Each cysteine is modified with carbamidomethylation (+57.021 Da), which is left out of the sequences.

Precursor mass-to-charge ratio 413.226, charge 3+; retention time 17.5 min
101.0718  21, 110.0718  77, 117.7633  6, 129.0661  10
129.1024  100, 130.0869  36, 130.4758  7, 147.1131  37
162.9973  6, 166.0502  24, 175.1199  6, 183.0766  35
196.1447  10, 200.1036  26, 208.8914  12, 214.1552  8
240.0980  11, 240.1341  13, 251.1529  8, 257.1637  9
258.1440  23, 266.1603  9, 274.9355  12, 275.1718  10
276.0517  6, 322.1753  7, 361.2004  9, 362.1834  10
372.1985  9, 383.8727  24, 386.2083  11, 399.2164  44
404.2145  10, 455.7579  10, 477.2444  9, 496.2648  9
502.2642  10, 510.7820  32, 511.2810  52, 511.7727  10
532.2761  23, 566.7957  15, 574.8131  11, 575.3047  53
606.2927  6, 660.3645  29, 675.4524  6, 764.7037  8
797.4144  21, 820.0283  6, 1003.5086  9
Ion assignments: {"101.0718": "Q immonium", "110.0718": "H immonium", "129.1024": "y_1-H2O", "130.0869": "y_1-NH3", "147.1131": "y_1", "183.0766": "b_2-NH3", "200.1036": "b_2", "258.1440": "y_2-NH3", "266.1603": "int. HK", "275.1718": "y_2", "322.1753": "y_5-NH3++", "386.2083": "y_3-NH3", "399.2164": "y_6++", "455.7579": "y_7++", "510.7820": "y_8-H2O++", "511.2810": "y_8-NH3++", "532.2761": "y_4", "574.8131": "y_9-H2O++", "575.3047": "y_9-NH3++", "660.3645": "y_5", "797.4144": "y_6"}
Assignment: AQQLHKEQQK
Confidence in the match: 0.99
Not ruled out: none
Mods: none; Formula: C52H88N18O17; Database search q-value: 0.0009; Protein match: Cytochrome c oxidase assembly factor 7 (COA7, Q96BR5); Residues: 214-223

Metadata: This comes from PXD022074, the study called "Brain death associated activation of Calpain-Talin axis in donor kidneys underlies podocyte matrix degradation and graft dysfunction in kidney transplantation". The biological material was derived from Homo sapiens. Experimental condition: run type: fraction series; material: kidney cortex biopsy, pooled; fraction: gel slice 19. Enzyme used for proteolysis: trypsin. The instrument used was Q Exactive HF.